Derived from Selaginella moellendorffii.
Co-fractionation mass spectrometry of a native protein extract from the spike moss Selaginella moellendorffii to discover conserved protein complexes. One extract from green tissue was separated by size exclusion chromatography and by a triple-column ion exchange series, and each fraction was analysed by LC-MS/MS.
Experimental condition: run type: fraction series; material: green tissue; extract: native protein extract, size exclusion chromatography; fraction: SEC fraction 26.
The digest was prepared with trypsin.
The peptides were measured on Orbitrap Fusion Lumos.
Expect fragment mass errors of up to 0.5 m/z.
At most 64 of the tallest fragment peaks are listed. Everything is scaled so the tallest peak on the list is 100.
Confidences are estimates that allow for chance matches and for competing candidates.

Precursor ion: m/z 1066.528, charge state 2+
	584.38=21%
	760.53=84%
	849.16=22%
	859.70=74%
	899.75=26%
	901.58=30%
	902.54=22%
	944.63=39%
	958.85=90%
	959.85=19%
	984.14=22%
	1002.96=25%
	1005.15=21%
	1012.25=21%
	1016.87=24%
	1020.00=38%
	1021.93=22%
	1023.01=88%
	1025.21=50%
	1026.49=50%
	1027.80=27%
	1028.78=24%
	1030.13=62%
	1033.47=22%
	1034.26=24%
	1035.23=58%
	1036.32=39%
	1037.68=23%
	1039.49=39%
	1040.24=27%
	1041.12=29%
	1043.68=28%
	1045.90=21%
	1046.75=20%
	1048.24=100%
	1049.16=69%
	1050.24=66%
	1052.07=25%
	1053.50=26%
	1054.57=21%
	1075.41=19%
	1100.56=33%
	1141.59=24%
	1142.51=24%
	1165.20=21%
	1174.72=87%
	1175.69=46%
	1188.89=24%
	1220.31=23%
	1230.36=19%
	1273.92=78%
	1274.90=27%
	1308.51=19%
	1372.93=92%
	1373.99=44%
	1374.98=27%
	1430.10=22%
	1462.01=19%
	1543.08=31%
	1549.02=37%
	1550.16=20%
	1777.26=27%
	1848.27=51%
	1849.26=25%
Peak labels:
y7: 760.53
y8: 859.70
y9: 958.85
y11: 1188.89
y14: 1462.01
y15: 1549.02
y17: 1777.26
y18: 1848.27
b5: 584.38
b9: 944.63
b11: 1174.72
b12: 1273.92
b13: 1372.93
b14: 1430.10
b15: 1543.08
y9 iso1: 959.85
b11 iso1: 1175.69
b12 iso1: 1274.90
b13 iso1: 1373.99
y15 iso1: 1550.16
y18 iso1: 1849.26
Rank 1: HFALDSSGEMVVVGLQNSNK
P(correct): 0.99
Also possible: none in contention
Monoisotopic mass: 2131.0368 Da
Matched intensity: 40%
Bonds covered: 10 of 19
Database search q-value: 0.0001
Source protein: 6-phosphogluconolactonase (SELMODRAFT_132594, D8T5U3)
Measured neutral mass: 2131.041 Da
Order not fixed by the main ion series: H1-F2, L4-D5, S7-E9, M10-V11, Q16-K20